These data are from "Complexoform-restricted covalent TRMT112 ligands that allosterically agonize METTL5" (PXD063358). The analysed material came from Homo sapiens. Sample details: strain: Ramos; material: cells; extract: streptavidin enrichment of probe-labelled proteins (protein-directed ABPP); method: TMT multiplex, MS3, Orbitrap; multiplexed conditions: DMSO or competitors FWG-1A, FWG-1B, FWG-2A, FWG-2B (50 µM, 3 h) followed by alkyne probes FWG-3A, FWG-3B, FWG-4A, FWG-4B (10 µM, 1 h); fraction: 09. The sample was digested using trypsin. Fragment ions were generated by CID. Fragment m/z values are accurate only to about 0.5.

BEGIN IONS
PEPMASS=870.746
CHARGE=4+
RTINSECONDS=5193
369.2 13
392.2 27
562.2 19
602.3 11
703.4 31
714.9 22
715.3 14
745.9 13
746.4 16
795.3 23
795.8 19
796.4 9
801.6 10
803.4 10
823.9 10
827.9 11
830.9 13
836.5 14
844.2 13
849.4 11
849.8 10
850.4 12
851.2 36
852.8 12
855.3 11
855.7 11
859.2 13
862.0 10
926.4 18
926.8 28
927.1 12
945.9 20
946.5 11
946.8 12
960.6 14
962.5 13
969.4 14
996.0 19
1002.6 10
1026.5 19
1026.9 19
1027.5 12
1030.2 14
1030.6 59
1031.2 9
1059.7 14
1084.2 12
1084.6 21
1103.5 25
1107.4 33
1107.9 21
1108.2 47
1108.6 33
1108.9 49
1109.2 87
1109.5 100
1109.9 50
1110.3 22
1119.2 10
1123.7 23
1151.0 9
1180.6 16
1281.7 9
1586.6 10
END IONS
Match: [TMTpro]-SPLTPEK[TMTpro]EVGYLEFTGPPQK[TMTpro]PPR
Conf.: 0.99
Measured neutral mass: 3478.955 Da
Residues the ladder does not order: P2-L3, P5-E6, K7-E8, G10-Y11, L12-E13, P17-Q19, P21-R23
Fragment annotation:
m/z 1030.6: y22+++
m/z 851.2: y17+++
m/z 703.4: b4
m/z 926.8: y19+++
m/z 392.2: b1
m/z 1123.7: y7
m/z 714.9: y10++
m/z 945.9: y14++
m/z 996.0: y15++
m/z 1026.9: b13++
m/z 746.4: b8++
m/z 1180.6: y8
m/z 836.5: y12++
m/z 369.2: y3
m/z 602.3: b3
m/z 801.6: y4
m/z 1281.7: y9